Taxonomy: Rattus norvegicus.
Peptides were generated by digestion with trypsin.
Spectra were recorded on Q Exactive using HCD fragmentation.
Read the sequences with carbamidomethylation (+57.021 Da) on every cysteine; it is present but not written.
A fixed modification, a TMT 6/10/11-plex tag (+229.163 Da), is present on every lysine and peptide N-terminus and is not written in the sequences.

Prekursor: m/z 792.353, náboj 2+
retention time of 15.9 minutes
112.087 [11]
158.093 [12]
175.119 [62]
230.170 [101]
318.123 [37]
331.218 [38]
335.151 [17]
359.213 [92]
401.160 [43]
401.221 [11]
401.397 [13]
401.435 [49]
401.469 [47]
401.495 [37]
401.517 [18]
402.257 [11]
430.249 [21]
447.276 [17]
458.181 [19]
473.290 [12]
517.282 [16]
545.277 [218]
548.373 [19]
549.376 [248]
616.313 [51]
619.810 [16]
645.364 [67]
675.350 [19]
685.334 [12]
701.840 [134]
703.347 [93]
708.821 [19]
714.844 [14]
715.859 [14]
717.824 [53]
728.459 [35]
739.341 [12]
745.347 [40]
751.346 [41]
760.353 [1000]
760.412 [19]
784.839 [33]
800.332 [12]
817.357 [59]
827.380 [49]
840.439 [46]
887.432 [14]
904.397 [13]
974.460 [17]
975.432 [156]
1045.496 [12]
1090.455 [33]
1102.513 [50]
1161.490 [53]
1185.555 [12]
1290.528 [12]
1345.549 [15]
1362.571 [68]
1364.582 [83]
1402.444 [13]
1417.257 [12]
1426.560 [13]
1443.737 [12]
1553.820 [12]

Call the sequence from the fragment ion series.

Precursor: m/z 792.353; charge: 2+; neutral mass: 1582.691 Da.

Stepping through the b ions from the N-terminus, beginning from a proton (1.007):
b1 359.213: +358.206 = E with the terminal +229.16
b2 430.249: +71.036 = A
b3 545.277: +115.028 = D
b4 616.313: +71.036 = A
b5 703.347: +87.034 = S
b7 887.432: +184.085 = maybe P + S; order not shown
b8 974.460: +87.028 = S
b9 1045.496: +71.036 = A
b10 1102.513: +57.017 = G
Beyond the last b ion, up to the whole peptide (MH+, less water): 463.18 = an unresolved gap

These singly charged ions give only part of the sequence: EADAS<184.085>SAG<463.18>.

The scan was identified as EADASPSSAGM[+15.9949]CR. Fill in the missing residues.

PS accounts for the 184.085 gap (calc. 184.085).
M[+15.9949]C[+57.0215]R accounts for the 463.18 gap (calc. 463.167).
The peptide's calculated mass is 1582.692 Da.

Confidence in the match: 99%
Peak labels:
y1 175.119
y2 335.151
b1 359.213
b2 430.249
b3 545.277
b4 616.313
b5 703.347
b7 887.432
b8 974.460
b9 1045.496
b10 1102.513
y1-NH3 158.093
y2-NH3 318.123
y8-CH4SO 817.357
y9-CH4SO 904.397
y10-CH4SO 975.432
y11-CH4SO 1090.455
y12-CH4SO 1161.490
b5-H2O 685.334
b11-CH4SO 1185.555
a1 331.218
a2 402.257
a3 517.282
a5 675.350
precursor-CH4SO++ 760.353
Imm-R-NH3 112.087
cleaved tag 230.170